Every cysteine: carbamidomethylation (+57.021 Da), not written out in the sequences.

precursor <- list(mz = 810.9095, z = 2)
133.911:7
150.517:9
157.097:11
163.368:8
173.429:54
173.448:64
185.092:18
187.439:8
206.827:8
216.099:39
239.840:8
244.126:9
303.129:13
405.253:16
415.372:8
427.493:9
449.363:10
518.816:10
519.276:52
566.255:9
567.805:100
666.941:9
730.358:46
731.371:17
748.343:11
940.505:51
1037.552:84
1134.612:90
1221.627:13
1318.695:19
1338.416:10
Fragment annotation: 730.36 -> y6+; 940.51 -> y8+; 1037.55 -> y9+; 519.28 -> y9++; 1134.61 -> y10+; 567.81 -> y10++; 1221.63 -> y11+; 1318.70 -> y12+; 216.10 -> b2+; 303.13 -> b3+; 566.26 -> b6-H2O+; 157.10 -> internal-SP-CO; 185.09 -> internal-SP; 405.25 -> internal-PPPL
Top hit: SQSPSPPPLPEDLEK
Certainty: 0.99
Mods: none; Chemical formula: C71H113N17O26; Matched intensity: 68%; Measured neutral mass: 1619.804 Da; Order not shown by the fragments: S1-Q2, P8-L9, P10-K15

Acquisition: Origin (species): Mus musculus. Sample conditions: material: testis lysate; treatment: SLX/SLXL1 antibody immunoprecipitation. The protein sample was treated with trypsin for digestion. Fragmented using HCD.